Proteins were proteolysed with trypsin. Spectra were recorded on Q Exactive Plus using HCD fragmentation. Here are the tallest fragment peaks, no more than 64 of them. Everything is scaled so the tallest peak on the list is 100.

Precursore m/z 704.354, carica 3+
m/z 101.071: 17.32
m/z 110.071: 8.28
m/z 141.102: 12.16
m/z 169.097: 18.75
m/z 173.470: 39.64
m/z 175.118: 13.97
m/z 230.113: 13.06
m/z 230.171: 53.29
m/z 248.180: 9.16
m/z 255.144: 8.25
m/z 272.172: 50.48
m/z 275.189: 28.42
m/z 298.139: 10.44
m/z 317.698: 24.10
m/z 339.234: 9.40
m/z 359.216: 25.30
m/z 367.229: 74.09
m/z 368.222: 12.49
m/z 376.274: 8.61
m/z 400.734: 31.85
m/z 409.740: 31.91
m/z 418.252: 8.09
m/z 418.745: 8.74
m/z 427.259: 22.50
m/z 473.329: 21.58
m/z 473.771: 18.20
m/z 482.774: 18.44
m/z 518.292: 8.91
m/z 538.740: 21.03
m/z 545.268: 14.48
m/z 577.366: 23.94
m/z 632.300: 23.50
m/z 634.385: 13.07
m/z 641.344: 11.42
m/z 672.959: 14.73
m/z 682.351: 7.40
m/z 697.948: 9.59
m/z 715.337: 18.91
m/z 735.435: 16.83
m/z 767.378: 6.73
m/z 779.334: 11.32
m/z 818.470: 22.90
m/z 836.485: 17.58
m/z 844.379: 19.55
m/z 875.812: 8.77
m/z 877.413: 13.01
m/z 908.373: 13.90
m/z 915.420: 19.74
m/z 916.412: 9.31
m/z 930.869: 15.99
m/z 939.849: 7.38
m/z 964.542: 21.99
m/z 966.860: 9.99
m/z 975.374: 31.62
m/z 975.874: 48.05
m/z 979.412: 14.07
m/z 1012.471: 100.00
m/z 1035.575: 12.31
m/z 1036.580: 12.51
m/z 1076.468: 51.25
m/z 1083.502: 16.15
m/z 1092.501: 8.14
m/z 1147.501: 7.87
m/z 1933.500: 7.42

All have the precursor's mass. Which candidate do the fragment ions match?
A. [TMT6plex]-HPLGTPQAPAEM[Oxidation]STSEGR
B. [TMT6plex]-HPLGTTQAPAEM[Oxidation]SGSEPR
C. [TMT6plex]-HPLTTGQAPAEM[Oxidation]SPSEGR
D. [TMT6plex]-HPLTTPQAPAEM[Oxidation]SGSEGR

B
Matched b and y ion counts: 7 for A, 22 for B, 17 for C and 3 for D.

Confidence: almost certain, 99%
Fragment annotation: 1012.471 y10-CH4SO, 367.229 b1, 230.171 cleaved tag, 1076.468 y10, 272.172 y2, 409.740 b6-H2O^2, 359.216 b5-H2O^2, 317.698 b4^2, 577.366 b3, 632.300 y6, 818.470 b6-H2O, 964.542 b7, 538.740 y10^2, 915.420 y9-CH4SO, 844.379 y8-CH4SO, 715.337 y7-CH4SO, 169.097 internal AP, 482.774 b7^2, 473.771 b7-H2O^2, 836.485 b6, 101.071 Imm-Q, 735.435 b5, 1083.502 y11-CH4SO, 545.268 y5, 979.412 y9, 175.118 y1, 908.373 y8, 634.385 b4, 230.113 internal TQ, 1036.580 b8+i, 368.222 b5^2, 1035.575 b8, 141.102 internal AP-CO, 779.334 y7, 298.139 internal PAE, 339.234 a1, 518.292 b8^2, 418.745 b6^2, 110.071 Imm-H, 255.144 y2-NH3, 1147.501 y11